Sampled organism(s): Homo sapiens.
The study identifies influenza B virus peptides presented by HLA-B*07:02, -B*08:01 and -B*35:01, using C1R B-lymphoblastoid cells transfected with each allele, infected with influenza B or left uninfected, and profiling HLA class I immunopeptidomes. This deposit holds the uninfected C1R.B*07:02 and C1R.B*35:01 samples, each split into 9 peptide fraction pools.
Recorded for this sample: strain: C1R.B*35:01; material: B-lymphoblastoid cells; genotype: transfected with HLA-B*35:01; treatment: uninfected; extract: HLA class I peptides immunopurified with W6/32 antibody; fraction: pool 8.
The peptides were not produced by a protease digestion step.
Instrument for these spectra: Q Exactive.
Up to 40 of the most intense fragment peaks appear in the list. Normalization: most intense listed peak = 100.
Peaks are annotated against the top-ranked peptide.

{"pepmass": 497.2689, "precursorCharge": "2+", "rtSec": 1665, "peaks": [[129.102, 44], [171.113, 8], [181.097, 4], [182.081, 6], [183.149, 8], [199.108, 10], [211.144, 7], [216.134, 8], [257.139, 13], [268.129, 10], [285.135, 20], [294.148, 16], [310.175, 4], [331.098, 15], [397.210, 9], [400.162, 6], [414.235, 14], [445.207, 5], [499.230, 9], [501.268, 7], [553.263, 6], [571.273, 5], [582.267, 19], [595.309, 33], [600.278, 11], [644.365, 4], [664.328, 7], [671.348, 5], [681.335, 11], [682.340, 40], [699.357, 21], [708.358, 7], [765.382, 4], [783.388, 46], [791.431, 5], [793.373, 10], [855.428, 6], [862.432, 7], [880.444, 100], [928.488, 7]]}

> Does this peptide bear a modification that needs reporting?
The answer is no.

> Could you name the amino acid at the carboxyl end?
Y (tyrosine).

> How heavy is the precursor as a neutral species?
The m/z less the proton mass (1.00728), all multiplied by 2, is 992.523 Da.

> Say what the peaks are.
mz,ion
182.081,y1 +Y
310.175,y2 +K
397.210,y3 +S
595.309,y5 +PT
682.340,y6 +S
783.388,y7 +T
880.444,y8 +P
211.144,b2 +IP
664.328,y6-H2O
765.382,y7-H2O
862.432,y8-H2O
183.149,a2
171.113,int(PT-CO)
181.097,int(PT-H2O)
199.108,int(PT)
216.134,int(SK)
414.235,int(PTSK)
571.273,int(PTSPTS)

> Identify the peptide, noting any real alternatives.
1) IPTSPTSKY 99%
Probable second peptide in the scan: HFDVTVKM[+15.9949], 2+, precursor 496.75. Ions: b2 285.135, y2 294.148, b3 400.162, b4 499.230, b5 600.278, y6 708.358, y7 855.428